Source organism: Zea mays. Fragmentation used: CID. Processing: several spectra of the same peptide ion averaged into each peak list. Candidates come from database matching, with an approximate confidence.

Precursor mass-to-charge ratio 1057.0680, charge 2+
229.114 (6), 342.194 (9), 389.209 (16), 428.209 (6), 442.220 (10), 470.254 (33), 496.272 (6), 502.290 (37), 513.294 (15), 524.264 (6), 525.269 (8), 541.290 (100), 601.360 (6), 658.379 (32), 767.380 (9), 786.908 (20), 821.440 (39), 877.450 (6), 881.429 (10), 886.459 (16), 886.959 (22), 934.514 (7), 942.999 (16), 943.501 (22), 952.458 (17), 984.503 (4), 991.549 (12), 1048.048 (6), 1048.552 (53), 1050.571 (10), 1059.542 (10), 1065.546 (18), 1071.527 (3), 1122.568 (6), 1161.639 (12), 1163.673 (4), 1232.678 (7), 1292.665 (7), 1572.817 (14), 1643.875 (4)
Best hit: VEIQAPENALGGIYGVLNQK (prob. 99%)
PTMs: none
Formula: C94H153N25O30
Order not fixed by the main ion series: V1-E2, P6-E7, N18-K20
Fragment matches: b2 at 229.114, b3 at 342.194, y3 at 389.209, internal-ENAL at 428.209, internal-EIQA at 442.220, b4 at 470.254, y4 at 502.290, a5 at 513.294, b5-NH3 at 524.264, b5 at 541.290, y5 at 601.360, y6 at 658.379, b7 at 767.380, y15 2+ at 786.908, y7 at 821.440, y17-H2O 2+ at 877.450, b8 at 881.429, y17 2+ at 886.459, y17 2+ 13C at 886.959, y8 at 934.514, y18 2+ at 942.999, y18 2+ 13C at 943.501, b9 at 952.458, y9 at 991.549, prec-H2O 2+ at 1048.048, y10 at 1048.552, b10 at 1065.546, b11 at 1122.568, y11 at 1161.639, y12 at 1232.678, b13 at 1292.665, y15 at 1572.817, y16 at 1643.875